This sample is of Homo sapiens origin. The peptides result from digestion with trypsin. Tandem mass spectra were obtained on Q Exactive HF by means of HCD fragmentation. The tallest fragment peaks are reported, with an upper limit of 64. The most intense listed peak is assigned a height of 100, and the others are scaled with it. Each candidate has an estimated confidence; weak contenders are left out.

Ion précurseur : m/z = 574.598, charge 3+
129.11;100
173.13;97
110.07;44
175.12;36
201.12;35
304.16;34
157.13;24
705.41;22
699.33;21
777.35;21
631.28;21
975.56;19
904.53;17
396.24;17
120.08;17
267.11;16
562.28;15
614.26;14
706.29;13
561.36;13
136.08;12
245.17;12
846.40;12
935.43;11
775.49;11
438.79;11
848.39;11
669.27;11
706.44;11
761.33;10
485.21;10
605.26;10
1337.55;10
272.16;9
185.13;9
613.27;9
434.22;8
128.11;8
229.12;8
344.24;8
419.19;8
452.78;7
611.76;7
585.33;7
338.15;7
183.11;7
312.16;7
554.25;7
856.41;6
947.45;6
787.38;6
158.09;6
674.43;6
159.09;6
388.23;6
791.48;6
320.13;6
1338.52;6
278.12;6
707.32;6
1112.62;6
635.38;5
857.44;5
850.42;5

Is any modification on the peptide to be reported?
Yes, the peptide has carbamidomethylation on C7 and carbamidomethylation on C12.

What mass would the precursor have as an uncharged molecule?
Multiplying (m/z − 1.00728) by 3 gives a neutral mass of 1720.772 Da.

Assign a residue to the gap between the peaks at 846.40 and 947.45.
The observed gap, 101.05, agrees with the residue mass of threonine (T), 101.05.

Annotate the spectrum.
175.12 is y1 +R; 434.22 is y3 +C[Carbamidomethyl]V; 562.28 is y4 +Q; 699.33 is y5 +H; 846.40 is y6 +F; 947.45 is y7 +T; 554.25 is y8++ +C[Carbamidomethyl]; 611.76 is y9++ +D; 1337.55 is y10 +D; 669.27 is y10++; 761.33 is y12++ +AI; 201.12 is b2 +SI; 272.16 is b3 +A; 158.09 is y1-NH3; 183.11 is b2-H2O; 173.13 is a2; 110.07 is immonium H; 120.08 is immonium F

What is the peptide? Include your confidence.
#1 SIAIDDC[Carbamidomethyl]TFHQC[Carbamidomethyl]VR (99%)